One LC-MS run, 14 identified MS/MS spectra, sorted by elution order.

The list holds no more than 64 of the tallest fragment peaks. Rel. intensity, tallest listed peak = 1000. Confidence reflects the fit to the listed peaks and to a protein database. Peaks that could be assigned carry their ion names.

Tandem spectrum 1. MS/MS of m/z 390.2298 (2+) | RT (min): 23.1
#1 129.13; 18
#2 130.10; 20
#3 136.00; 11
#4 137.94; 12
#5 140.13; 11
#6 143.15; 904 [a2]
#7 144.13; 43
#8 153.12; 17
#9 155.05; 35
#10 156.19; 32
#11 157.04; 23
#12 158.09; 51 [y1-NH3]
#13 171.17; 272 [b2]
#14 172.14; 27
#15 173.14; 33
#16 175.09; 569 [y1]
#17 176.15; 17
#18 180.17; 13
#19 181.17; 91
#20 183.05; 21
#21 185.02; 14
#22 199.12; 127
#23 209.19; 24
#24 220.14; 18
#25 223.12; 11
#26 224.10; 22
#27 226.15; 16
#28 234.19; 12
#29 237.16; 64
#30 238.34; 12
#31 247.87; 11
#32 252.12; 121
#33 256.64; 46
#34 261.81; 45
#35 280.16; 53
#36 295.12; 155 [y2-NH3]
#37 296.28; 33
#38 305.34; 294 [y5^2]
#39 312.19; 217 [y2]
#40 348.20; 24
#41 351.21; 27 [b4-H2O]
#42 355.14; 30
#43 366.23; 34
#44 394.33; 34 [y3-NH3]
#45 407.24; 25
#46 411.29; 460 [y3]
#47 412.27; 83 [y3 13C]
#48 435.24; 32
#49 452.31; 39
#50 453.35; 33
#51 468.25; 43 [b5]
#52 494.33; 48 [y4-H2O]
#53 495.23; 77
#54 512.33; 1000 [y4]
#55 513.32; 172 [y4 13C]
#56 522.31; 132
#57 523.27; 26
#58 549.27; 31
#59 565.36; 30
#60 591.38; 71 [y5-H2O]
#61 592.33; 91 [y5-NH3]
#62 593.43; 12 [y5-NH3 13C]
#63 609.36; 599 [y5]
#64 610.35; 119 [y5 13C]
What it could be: {"GLPTVHR": "almost certain"}

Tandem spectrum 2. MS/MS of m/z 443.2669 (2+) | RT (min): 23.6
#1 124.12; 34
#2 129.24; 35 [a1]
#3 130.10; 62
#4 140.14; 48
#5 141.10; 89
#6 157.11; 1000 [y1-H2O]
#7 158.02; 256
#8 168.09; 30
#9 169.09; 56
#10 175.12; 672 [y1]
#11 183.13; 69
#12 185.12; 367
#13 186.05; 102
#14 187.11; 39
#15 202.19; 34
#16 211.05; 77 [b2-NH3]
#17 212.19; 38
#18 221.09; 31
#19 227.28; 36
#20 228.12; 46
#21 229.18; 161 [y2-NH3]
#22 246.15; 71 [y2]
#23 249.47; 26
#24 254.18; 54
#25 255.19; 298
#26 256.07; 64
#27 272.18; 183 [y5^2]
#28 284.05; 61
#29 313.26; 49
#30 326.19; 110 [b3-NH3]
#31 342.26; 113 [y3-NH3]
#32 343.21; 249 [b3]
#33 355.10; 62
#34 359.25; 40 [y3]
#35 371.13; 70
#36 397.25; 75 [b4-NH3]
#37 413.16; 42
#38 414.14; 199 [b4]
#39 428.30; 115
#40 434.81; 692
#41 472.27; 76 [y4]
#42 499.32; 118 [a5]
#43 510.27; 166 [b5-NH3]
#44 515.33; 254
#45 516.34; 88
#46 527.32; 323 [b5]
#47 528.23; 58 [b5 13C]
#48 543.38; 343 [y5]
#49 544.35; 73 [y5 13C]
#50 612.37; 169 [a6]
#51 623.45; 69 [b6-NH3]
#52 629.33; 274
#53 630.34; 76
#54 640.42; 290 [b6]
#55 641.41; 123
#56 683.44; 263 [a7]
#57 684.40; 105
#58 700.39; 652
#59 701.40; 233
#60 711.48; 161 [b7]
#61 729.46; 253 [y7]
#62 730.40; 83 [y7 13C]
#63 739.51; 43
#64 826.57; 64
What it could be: {"RADAILAR": "almost certain"}

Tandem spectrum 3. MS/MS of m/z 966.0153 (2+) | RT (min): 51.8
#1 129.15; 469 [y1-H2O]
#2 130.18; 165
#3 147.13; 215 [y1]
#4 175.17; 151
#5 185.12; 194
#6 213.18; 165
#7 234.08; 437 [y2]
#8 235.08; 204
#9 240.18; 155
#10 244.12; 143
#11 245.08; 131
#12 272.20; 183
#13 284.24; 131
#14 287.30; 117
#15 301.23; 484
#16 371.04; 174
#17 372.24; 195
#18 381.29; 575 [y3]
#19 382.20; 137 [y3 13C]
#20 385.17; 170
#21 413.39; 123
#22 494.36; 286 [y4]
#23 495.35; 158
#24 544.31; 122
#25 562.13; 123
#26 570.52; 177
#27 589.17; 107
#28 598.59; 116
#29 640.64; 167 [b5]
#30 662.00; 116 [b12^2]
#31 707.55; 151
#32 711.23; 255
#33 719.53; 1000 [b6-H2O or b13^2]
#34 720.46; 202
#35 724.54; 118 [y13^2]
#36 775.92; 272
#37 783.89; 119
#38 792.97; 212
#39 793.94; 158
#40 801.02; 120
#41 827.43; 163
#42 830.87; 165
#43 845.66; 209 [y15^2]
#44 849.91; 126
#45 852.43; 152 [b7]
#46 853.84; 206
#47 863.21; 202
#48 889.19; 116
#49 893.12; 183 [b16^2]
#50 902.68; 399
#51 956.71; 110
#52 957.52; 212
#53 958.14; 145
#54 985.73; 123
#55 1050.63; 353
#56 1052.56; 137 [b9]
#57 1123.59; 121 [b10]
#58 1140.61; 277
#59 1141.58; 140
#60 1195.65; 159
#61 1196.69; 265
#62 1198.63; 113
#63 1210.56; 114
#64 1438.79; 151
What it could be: {"IKIERPDAEAAQDIFSK": "almost certain"}

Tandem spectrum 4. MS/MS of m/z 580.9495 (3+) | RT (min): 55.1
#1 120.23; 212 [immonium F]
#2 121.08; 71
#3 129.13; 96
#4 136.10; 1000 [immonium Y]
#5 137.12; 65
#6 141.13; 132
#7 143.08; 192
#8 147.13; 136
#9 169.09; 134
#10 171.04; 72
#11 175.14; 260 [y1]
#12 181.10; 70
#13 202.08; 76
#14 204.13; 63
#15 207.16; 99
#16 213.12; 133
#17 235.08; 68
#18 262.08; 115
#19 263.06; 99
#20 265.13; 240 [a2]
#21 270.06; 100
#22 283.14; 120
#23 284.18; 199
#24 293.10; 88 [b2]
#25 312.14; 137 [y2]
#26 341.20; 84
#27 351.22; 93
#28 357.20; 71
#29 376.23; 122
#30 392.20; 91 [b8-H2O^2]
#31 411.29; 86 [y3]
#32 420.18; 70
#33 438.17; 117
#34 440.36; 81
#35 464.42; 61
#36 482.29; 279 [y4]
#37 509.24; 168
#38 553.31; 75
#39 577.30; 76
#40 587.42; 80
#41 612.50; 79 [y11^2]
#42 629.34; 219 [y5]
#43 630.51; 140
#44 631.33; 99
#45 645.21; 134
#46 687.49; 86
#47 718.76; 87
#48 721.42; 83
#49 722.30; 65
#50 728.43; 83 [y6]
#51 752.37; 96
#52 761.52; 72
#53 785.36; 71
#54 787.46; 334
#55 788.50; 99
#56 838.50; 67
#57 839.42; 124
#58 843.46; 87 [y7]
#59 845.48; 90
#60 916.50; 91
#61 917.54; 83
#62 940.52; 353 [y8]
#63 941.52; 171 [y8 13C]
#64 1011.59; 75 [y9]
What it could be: {"YEPAGPDAPDVFAVHR": "almost certain"}

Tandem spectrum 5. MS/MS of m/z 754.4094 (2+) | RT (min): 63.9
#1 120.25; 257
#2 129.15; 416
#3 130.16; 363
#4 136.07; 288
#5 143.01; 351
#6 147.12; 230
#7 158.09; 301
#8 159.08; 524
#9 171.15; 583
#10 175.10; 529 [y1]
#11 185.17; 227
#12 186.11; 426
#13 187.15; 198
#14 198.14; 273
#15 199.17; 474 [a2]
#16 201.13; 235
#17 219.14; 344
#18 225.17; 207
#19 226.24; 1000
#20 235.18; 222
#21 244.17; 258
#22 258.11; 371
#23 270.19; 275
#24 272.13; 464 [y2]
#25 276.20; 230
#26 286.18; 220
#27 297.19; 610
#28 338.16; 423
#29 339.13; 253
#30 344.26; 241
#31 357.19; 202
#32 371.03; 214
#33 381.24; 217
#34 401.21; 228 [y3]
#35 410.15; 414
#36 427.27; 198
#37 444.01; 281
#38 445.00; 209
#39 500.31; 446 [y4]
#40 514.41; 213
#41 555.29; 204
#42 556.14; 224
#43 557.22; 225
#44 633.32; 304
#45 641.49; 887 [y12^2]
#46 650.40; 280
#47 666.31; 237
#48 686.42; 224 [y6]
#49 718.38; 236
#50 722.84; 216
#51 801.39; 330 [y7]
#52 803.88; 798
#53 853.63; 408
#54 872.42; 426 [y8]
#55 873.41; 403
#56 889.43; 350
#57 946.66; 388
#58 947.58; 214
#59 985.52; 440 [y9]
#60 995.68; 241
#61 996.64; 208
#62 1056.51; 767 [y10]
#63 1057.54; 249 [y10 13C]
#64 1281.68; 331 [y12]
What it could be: {"IIPQALADADVEPR": "almost certain"}

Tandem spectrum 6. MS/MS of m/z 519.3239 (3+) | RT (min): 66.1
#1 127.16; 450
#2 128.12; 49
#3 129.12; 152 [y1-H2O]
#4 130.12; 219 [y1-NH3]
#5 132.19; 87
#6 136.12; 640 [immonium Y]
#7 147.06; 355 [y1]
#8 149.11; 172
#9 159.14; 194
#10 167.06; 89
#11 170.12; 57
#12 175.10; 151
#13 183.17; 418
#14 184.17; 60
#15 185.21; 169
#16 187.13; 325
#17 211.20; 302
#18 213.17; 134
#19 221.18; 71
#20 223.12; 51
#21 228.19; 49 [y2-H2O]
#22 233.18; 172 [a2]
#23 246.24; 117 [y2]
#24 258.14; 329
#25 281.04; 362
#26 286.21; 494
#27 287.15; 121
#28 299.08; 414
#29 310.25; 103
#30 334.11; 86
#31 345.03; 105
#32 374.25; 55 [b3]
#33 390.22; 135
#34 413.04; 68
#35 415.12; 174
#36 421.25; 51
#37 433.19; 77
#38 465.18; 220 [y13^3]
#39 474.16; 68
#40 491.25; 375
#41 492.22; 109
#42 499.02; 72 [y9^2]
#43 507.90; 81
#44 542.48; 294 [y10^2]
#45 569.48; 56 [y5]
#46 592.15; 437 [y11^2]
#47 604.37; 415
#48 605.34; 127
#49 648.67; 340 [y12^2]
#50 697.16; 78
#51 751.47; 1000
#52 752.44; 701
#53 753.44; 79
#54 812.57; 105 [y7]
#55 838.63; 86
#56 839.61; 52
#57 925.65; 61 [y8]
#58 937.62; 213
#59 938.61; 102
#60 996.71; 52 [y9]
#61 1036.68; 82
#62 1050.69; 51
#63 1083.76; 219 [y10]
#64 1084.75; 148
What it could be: {"YPLVSAISRPLIVK": "almost certain"}

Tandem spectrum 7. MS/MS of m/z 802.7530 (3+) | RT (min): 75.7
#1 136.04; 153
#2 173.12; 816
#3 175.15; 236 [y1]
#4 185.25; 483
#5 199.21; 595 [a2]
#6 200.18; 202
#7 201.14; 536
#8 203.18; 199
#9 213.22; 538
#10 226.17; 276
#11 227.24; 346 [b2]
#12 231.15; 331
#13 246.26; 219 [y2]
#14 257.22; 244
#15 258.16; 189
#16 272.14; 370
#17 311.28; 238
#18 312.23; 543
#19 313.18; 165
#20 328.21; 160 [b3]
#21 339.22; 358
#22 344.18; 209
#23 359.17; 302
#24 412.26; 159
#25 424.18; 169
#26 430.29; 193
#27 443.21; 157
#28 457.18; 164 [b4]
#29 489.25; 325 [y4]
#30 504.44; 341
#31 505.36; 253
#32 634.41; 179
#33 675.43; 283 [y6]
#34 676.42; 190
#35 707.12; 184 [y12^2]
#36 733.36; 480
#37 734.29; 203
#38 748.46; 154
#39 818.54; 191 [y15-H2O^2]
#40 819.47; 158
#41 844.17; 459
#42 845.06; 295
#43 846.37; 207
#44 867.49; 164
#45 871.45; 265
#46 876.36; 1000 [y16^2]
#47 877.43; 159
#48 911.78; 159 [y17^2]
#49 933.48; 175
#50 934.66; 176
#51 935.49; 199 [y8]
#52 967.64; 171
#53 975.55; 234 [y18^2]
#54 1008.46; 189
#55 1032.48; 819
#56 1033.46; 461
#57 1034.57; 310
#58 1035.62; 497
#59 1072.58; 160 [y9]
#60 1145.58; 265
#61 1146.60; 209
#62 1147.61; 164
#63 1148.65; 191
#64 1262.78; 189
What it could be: {"LITEQAPGAILNLHM(ox)IADNEAR": "almost certain"}

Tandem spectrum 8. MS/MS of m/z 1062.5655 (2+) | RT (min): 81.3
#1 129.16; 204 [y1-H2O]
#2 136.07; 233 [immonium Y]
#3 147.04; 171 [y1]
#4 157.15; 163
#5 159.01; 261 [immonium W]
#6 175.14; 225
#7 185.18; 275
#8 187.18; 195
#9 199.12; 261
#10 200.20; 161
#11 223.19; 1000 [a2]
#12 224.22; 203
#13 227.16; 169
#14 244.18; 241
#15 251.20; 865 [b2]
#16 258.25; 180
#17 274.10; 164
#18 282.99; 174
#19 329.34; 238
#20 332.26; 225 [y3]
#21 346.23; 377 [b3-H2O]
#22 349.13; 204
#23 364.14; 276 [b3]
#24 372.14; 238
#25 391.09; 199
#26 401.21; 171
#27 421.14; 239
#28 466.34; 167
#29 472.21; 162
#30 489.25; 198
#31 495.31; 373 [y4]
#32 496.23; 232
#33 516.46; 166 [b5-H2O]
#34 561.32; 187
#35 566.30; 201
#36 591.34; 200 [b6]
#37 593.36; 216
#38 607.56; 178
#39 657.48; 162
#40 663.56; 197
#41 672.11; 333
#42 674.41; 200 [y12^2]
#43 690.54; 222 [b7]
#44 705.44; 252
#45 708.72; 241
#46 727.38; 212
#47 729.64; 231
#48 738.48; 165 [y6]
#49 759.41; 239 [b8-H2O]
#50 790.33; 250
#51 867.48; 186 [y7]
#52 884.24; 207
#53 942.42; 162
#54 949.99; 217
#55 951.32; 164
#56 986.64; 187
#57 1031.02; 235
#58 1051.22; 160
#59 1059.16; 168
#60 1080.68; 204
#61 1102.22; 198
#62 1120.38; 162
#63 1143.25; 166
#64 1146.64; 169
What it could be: {"HILGLGVSGPQVVEGWYGQK": "almost certain"}

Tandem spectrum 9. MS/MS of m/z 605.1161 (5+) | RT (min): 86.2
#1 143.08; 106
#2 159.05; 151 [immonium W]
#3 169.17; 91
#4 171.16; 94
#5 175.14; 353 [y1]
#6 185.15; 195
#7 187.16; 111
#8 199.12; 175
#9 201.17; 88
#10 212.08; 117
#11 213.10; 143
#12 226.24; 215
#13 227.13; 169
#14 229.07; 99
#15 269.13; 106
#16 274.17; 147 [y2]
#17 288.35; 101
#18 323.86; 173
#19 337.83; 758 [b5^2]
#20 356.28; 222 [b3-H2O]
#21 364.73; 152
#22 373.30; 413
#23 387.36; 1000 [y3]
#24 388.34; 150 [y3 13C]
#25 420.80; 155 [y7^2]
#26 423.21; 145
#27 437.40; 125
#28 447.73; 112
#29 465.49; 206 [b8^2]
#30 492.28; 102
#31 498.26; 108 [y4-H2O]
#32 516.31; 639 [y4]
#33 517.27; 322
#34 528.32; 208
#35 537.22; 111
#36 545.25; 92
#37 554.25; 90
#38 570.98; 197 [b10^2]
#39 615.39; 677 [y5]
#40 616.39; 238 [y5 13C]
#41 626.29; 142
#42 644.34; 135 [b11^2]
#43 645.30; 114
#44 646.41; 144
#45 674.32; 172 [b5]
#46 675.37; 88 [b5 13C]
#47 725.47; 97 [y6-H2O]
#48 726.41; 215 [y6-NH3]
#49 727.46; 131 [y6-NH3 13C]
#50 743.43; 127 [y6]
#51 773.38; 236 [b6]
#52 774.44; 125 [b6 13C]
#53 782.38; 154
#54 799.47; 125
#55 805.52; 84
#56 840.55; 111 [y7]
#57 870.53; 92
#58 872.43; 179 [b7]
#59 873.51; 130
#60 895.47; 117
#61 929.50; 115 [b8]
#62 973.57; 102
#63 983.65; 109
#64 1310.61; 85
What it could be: {"HVHWNVVGPNFIGVHEMIDPQVELVR": "almost certain"}

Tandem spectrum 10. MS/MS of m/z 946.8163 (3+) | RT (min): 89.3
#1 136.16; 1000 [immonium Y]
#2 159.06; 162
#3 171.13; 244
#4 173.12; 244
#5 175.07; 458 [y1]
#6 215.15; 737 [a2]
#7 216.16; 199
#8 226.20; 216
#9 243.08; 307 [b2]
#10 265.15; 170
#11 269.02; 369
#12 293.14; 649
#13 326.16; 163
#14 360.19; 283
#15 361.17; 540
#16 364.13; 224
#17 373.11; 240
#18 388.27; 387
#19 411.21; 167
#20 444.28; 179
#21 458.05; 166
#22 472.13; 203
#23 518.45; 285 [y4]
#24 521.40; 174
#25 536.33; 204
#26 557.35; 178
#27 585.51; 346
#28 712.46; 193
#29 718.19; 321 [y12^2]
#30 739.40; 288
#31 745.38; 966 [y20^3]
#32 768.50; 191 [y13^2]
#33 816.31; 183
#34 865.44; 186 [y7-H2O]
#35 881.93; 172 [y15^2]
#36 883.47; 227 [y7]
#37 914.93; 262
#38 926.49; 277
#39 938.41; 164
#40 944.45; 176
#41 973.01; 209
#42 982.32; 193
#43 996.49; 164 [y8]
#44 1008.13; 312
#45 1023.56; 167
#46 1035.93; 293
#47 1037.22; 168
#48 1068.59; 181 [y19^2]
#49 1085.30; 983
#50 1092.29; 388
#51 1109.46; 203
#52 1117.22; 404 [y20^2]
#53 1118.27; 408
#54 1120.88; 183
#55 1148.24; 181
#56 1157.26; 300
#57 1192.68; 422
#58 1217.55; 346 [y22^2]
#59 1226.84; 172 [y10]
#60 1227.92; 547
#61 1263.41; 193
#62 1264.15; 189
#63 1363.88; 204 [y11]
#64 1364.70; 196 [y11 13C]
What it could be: {"EIYEAPGAM(ox)VLITAHTELEHVTLER": "almost certain"}

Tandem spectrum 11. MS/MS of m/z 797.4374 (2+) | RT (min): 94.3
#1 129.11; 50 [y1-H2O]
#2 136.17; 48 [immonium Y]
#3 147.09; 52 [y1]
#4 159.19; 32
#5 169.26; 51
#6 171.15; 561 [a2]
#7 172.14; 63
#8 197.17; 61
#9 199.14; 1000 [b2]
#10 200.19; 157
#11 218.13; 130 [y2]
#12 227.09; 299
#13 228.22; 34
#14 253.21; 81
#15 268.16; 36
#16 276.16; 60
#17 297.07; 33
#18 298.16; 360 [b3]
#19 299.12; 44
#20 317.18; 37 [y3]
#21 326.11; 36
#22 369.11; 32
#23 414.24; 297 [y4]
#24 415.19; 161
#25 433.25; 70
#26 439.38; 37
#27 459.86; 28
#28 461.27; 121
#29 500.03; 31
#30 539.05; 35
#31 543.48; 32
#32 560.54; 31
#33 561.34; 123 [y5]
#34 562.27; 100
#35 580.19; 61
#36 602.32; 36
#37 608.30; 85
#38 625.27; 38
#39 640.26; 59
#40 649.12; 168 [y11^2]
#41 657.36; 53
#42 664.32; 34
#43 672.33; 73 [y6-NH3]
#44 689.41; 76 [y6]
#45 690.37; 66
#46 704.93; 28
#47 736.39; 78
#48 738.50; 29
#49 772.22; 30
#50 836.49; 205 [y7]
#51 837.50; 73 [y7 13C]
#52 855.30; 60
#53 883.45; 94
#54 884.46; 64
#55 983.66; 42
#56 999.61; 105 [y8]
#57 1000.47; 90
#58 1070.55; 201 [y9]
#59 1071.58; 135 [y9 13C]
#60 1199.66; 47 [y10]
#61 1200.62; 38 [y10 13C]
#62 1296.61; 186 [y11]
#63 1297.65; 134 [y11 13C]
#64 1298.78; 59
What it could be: {"VVVPEAYFQFPVAK": "almost certain"}

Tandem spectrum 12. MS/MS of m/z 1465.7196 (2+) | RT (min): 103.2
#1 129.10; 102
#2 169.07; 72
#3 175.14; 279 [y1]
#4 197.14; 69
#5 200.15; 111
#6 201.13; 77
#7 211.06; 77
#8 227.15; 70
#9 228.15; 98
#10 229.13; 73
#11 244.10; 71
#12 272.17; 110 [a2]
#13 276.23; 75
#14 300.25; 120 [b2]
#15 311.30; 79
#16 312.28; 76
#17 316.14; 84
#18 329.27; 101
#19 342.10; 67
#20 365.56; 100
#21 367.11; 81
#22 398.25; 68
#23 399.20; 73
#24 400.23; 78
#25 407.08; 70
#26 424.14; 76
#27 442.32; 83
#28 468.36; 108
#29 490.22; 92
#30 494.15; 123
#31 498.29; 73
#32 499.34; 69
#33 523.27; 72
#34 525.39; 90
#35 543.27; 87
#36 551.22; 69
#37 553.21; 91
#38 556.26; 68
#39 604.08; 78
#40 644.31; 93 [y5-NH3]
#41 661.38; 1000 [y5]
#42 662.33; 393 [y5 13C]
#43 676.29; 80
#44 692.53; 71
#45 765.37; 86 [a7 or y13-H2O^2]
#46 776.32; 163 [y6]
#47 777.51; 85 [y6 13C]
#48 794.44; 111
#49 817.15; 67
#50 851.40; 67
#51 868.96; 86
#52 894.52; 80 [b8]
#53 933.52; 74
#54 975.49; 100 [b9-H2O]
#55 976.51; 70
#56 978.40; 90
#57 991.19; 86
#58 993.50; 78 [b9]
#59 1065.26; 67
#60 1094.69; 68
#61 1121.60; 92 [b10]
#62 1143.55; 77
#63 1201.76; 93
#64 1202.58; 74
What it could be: {"LWLDAGHTVQYVQNVTDVDDPLFER": "highly likely"}

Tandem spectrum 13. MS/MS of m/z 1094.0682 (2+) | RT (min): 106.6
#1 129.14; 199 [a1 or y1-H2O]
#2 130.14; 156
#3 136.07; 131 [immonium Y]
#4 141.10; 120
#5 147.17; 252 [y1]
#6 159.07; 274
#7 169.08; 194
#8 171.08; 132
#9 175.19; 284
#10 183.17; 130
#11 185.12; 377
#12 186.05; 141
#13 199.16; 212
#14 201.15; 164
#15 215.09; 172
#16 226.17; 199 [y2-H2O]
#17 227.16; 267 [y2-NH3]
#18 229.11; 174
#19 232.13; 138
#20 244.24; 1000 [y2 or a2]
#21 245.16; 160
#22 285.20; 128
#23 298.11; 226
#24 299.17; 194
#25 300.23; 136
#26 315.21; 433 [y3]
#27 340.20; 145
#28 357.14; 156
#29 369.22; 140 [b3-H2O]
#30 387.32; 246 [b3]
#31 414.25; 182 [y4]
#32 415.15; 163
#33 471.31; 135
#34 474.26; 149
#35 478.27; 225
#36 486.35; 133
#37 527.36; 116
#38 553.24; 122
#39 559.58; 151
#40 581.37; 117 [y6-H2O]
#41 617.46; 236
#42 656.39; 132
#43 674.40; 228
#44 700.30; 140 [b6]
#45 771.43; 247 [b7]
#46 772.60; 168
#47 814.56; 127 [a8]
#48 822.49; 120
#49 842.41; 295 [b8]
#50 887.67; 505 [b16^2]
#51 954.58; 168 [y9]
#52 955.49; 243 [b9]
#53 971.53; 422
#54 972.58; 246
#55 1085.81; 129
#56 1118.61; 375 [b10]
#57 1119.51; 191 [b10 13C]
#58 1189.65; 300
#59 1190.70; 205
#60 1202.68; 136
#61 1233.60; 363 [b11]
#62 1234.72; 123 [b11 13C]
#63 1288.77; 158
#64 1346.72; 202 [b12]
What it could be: {"RDDLEAAALYDLLENAVAPK": "almost certain"}

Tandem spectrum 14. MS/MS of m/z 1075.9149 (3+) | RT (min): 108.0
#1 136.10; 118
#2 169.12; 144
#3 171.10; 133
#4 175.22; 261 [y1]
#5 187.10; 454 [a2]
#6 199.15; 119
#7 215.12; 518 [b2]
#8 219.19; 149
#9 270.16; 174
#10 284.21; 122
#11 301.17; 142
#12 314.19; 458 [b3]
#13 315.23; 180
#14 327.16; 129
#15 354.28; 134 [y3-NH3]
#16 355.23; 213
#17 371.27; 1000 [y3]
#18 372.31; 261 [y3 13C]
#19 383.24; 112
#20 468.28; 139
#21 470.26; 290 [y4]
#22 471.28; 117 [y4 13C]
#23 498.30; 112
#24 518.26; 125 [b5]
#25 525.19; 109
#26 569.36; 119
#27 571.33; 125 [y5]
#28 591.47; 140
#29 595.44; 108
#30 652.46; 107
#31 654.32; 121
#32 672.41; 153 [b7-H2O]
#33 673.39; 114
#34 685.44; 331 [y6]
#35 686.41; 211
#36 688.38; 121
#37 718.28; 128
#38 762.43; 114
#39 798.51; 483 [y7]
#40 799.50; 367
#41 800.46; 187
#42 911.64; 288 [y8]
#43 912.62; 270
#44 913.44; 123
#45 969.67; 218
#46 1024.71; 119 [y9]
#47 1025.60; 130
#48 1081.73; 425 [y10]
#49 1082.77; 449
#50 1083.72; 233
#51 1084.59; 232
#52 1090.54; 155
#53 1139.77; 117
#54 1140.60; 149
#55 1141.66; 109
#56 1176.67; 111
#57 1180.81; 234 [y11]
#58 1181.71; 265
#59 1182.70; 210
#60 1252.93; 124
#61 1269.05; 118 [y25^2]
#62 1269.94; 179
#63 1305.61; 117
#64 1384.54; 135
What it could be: {"DVVFGTAVSGRPVDLAGADSMVGLLINTVPVR": "highly likely"}

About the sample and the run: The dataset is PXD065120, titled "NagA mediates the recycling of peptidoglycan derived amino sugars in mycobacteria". Sample from Mycolicibacterium smegmatis. Experimental condition: material: whole cells; medium: Middlebrook 7H9; time: mid-exponential phase (OD600 0.8); genotype: wild type. Digested with trypsin. Which instrument? Orbitrap Fusion. Fragment tolerance: 0.5 m/z.